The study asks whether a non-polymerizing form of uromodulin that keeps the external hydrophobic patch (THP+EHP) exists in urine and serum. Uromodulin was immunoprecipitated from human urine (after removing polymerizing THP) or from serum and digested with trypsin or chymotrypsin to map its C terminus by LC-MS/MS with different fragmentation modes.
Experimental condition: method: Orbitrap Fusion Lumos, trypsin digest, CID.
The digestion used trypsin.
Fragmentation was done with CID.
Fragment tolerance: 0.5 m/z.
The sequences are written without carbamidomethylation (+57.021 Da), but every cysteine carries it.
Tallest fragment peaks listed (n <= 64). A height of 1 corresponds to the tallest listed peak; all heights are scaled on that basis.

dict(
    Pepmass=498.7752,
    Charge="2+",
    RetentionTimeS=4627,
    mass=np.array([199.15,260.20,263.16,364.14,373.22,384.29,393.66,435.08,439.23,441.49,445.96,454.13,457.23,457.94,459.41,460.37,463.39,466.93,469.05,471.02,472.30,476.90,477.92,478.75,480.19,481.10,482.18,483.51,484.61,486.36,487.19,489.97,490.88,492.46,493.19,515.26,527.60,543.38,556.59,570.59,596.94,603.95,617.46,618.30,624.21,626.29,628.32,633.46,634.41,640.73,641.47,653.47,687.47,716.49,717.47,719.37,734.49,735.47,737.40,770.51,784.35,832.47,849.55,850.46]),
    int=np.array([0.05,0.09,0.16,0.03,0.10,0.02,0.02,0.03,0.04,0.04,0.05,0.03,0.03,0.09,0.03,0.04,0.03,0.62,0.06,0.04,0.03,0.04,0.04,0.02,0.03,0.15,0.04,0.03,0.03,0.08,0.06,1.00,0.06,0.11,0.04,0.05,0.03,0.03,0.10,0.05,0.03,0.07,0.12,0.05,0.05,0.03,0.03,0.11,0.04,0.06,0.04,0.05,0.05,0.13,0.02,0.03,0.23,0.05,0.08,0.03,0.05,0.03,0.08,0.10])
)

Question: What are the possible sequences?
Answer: M(ox)DTFLLIK
Reliability: 99%

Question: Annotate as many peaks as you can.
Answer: 260.20 [y(2)], 263.16 [b(2)], 364.14 [b(3)], 373.22 [y(3)], 486.36 [y(4)], 489.97 [parent-H2O^2+], 493.19 [b(4)-H2O], 624.21 [b(5)], 633.46 [y(5)], 634.41 [y(5) 13C], 716.49 [y(6)-H2O], 719.37 [b(6)-H2O], 734.49 [y(6)], 735.47 [y(6) 13C], 737.40 [b(6)], 849.55 [y(7)], 850.46 [b(7)]

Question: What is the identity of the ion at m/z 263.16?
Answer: The peak at m/z 263.16 comes from b(2), that is, the first 2 residues (MD), charge 1+.

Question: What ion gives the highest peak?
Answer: m/z 489.97 represents parent-H2O^2+, namely the whole peptide after loss of water.

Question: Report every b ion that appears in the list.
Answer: b2, b3, b5, b6 and b7.

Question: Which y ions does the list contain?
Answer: y2, y3, y4, y5, y6 and y7.